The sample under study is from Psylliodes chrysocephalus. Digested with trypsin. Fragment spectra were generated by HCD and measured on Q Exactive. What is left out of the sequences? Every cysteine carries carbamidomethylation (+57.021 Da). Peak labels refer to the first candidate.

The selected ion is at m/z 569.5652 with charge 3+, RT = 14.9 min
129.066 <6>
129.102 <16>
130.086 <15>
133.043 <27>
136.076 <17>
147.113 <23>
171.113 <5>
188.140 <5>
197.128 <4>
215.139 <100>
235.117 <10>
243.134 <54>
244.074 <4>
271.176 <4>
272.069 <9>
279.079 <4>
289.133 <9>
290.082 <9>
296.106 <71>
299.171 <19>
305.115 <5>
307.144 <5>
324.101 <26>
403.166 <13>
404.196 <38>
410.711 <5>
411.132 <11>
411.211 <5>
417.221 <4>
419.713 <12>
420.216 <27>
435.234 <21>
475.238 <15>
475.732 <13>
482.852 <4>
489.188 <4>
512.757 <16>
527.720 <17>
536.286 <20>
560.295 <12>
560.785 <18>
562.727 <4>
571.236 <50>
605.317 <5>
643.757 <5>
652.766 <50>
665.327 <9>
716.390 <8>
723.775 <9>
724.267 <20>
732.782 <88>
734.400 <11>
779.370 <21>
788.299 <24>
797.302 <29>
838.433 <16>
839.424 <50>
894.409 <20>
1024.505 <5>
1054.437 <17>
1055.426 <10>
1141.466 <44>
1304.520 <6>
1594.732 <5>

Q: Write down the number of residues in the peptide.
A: 13 residues.

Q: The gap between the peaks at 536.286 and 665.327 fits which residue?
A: The gap is 129.041, which matches glutamate (E), residue mass 129.043.

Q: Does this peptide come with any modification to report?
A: No, none.

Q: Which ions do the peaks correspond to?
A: 147.113 [y1] | 435.234 [y3] | 536.286 [y4] | 665.327 [y5] | 779.370 [y6] | 894.409 [y7] | 1054.437 [y8] | 527.720 [y8++] | 1141.466 [y9] | 571.236 [y9++] | 1304.520 [y10] | 652.766 [y10++] | 732.782 [y11++] | 797.302 [y12++] | 243.134 [b2] | 403.166 [b3] | 129.102 [y1-H2O] | 130.086 [y1-NH3] | 562.727 [y9-NH3++] | 643.757 [y10-H2O++] | 723.775 [y11-H2O++] | 724.267 [y11-NH3++] | 788.299 [y12-H2O++] | 215.139 [a2] | 272.069 [internal EC-H2O] | 289.133 [internal CK] | 290.082 [internal EC] | 296.106 [internal CY-CO] | 324.101 [internal CY] | 411.132 [internal CYS] | 133.043 [imm. C(cam)] | 136.076 [imm. Y]

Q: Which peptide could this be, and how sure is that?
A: LECYSCDNETCKK (fairly confident, 95%)